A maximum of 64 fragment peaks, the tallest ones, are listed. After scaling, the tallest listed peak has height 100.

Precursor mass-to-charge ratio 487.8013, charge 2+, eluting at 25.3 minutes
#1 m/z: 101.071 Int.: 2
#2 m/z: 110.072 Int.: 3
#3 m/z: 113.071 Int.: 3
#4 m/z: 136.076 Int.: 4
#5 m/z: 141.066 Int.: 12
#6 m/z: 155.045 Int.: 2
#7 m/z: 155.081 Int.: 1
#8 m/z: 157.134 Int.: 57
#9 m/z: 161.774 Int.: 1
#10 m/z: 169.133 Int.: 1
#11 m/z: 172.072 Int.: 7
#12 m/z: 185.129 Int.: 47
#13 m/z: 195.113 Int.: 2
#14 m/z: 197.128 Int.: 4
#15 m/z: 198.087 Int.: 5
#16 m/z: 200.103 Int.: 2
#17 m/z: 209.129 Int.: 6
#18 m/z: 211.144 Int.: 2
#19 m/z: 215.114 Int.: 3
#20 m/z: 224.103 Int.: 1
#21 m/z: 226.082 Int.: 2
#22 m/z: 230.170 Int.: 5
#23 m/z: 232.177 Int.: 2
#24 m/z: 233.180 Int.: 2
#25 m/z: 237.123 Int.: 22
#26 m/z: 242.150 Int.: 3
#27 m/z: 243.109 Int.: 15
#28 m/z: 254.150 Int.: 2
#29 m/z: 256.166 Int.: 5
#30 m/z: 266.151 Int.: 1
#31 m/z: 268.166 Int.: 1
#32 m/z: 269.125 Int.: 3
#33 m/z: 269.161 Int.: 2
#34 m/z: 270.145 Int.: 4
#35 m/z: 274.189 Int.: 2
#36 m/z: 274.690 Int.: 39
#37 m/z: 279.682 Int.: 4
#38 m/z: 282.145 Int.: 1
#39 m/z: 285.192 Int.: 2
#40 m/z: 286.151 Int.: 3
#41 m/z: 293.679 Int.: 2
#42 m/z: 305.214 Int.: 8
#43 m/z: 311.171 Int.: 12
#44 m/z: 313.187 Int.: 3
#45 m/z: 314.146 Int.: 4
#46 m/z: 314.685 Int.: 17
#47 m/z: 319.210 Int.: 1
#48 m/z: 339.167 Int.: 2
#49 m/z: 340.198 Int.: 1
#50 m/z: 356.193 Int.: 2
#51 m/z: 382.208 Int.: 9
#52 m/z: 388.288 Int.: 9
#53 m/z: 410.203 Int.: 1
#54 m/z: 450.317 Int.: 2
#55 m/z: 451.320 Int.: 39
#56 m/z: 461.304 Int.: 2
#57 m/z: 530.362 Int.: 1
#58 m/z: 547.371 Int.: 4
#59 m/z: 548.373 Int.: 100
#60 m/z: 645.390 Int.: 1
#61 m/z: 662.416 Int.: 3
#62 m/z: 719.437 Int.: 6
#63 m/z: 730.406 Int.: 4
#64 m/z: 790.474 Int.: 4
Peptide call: ALAGNPK[TMTpro], probability 98%
Calculated monoisotopic mass: 973.5881 Da
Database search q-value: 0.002
Order taken from the database: A1-L2
Fragment ions: y1+ 451.320, y2+ 548.373, y3+ 662.416, y4+ 719.437, y5+ 790.474, b2+ 185.129, b3+ 256.166, b4+ 313.187, y2-H2O+ 530.362, y3-NH3+ 645.390, b5-NH3+ 410.203, a2+ 157.134, a4+ 285.192, int GN 172.072, int LAG 242.150, int AGN 243.109, int GNP 269.125, int LAGN 356.193, tag ion 305.214

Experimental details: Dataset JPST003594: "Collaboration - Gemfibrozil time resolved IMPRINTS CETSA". Organism(s): Homo sapiens. Recorded for this sample: strain: PC3; fraction: 5. enzyme=trypsin. Instrument = Q Exactive; fragmentation = HCD.